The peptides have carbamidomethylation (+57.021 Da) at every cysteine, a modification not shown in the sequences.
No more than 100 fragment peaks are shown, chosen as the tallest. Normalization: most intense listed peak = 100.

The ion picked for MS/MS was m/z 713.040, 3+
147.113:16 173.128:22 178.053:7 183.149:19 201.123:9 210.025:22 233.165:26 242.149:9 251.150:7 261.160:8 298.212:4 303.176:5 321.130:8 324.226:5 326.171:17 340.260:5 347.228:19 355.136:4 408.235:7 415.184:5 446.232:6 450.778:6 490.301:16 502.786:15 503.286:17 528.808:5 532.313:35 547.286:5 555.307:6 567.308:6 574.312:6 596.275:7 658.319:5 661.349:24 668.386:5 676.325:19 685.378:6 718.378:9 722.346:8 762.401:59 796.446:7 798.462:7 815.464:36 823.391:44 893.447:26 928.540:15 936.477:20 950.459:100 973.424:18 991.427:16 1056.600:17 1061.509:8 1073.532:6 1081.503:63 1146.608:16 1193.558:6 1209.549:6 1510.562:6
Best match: IFKTPIDIQMGMTEGQSLK (0.99)
Chemical formula: C94H157N23O29S2
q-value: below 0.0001
Source protein: Succinate--CoA ligase [GDP-forming] subunit beta, mitochondrial (sucg-1, P53589)
Protein's organism: Caenorhabditis elegans
Observed mass: 2136.098 Da
Order not shown by the fragments: I1-F2, K3-T4, P5-D7, G15-Q16, S17-L18
Peak assignments: 147.113 y1 | 173.128 int(SL-CO) | 201.123 int(SL) | 233.165 a2 | 242.149 int(IQ) | 261.160 b2 | 326.171 int(PID) | 347.228 y3 | 408.235 b7++ | 490.301 b4 | 528.808 b9++ | 532.313 y5 | 596.275 y11-H2O++ | 661.349 y6 | 762.401 y7 | 815.464 b7 | 823.391 b15-NH3++ | 893.447 y8 | 928.540 b8 | 950.459 y9 | 1056.600 b9 | 1081.503 y10 | 1209.549 y11

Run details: This one is from Caenorhabditis elegans. Conditions of this sample: material: whole worms; extract: tryptic digest of worm lysate. Digestion enzyme: trypsin. Run on Q Exactive.